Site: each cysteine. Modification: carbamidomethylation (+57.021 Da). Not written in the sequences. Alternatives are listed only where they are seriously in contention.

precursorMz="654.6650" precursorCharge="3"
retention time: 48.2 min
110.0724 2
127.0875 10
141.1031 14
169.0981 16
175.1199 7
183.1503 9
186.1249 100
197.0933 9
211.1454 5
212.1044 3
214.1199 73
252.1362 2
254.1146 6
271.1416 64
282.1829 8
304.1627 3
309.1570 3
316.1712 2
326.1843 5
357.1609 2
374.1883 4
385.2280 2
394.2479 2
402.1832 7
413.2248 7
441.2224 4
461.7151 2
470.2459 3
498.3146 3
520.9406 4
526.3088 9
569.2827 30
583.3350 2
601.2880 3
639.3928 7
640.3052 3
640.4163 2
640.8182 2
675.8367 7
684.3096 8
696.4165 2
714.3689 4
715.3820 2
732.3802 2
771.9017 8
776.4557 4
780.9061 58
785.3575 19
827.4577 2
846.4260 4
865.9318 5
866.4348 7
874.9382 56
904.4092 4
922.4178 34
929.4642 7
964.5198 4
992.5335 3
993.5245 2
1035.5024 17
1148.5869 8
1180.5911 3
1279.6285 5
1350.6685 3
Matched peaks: 175.12 y1 +R; 304.16 y2 +E; 441.22 y3 +H; 569.28 y5 +GA; 684.31 y6 +D; 785.36 y7 +T; 922.42 y8 +H; 461.72 y8(2+); 1035.50 y9 +L; 1148.59 y10 +L; 1279.63 y11 +M; 1350.67 y12 +A; 675.84 y12(2+); 732.38 y13(2+) +I; 780.91 y14(2+) +P; 846.43 y15(2+) +M; 874.94 y16(2+) +G; 214.12 b2 +NV; 271.14 b3 +G; 402.18 b4 +M; 904.41 y8-18; 771.90 y14-18(2+); 865.93 y16-18(2+); 197.09 b2-17; 254.11 b3-17; 186.12 a2; 374.19 a4; 183.15 internal-PI-28; 211.15 internal-PI; 282.18 internal-PIA; 316.17 internal-IAM; 413.22 internal-MPIA; 526.31 internal-PIAML; 639.39 internal-PIAMLL; 110.07 imm(H); 866.43 y16-18(2+)+i
Best match: NVGMPIAMLLHTDGAHER
Posterior probability: 99%
Mods: none
Elemental formula: C83H136N26O25S2
Theoretical neutral mass: 1960.9611 Da
Intensity explained: 84%
Protein: Bifunctional methylenetetrahydrofolate dehydrogenase/cyclohydrolase, mitochondrial (MTHFD2, P13995)
Residues: 204-221
Measured neutral mass: 1960.973 Da
Stretches of unproven order: N1-V2, G14-A15

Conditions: The analysed material came from Homo sapiens. Digestion enzyme: trypsin. Fragmentation type: HCD.